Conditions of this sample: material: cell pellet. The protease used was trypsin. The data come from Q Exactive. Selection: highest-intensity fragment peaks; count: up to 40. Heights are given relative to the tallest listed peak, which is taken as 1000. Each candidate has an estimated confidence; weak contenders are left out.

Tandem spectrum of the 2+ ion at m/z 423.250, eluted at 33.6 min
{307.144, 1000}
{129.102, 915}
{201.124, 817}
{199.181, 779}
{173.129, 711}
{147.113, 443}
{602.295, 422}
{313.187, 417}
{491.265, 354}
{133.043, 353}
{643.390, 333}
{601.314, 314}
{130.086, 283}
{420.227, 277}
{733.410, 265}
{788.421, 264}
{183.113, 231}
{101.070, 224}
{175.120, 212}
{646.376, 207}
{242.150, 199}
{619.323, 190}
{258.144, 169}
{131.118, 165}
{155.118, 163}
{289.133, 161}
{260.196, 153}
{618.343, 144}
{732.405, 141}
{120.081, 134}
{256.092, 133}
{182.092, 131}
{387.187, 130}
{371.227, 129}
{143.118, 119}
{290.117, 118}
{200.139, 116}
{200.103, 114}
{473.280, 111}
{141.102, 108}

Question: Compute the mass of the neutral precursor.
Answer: Computed: 844.485 Da. Method: (m/z − 1.00728) × 2.

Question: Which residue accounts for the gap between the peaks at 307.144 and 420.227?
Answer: The match is leucine or isoleucine (L/I): gap 113.083, residue mass 113.084.

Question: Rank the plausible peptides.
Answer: ILQALC[+57.0215]K - 0.99

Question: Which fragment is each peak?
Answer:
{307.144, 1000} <y2>
{129.102, 915} <y1-H2O>
{201.124, 817} <n/a>
{199.181, 779} <a2>
{173.129, 711} <n/a>
{147.113, 443} <y1>
{602.295, 422} <y5-NH3>
{313.187, 417} <internal LQA>
{491.265, 354} <y4>
{133.043, 353} <imm(C(cam))>
{643.390, 333} <n/a>
{601.314, 314} <n/a>
{130.086, 283} <y1-NH3>
{420.227, 277} <y3>
{733.410, 265} <n/a>
{788.421, 264} <n/a>
{183.113, 231} <n/a>
{101.070, 224} <imm(Q)>
{175.120, 212} <n/a>
{646.376, 207} <n/a>
{242.150, 199} <n/a>
{619.323, 190} <y5>
{258.144, 169} <n/a>
{131.118, 165} <n/a>
{155.118, 163} <n/a>
{289.133, 161} <y2-H2O>
{260.196, 153} <n/a>
{618.343, 144} <n/a>
{732.405, 141} <y6>
{120.081, 134} <n/a>
{256.092, 133} <n/a>
{182.092, 131} <n/a>
{387.187, 130} <n/a>
{371.227, 129} <n/a>
{143.118, 119} <n/a>
{290.117, 118} <y2-NH3>
{200.139, 116} <n/a>
{200.103, 114} <n/a>
{473.280, 111} <n/a>
{141.102, 108} <n/a>

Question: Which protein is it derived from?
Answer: 4-alpha-glucanotransferase (FUT82_07830, A0A0B7GU09, Treponema phagedenis), residues 606 to 612.

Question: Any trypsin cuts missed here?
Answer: No, none.

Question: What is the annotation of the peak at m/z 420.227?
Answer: The identity of the m/z 420.227 peak is y3: the last 3 residues (LCK), charge 1+.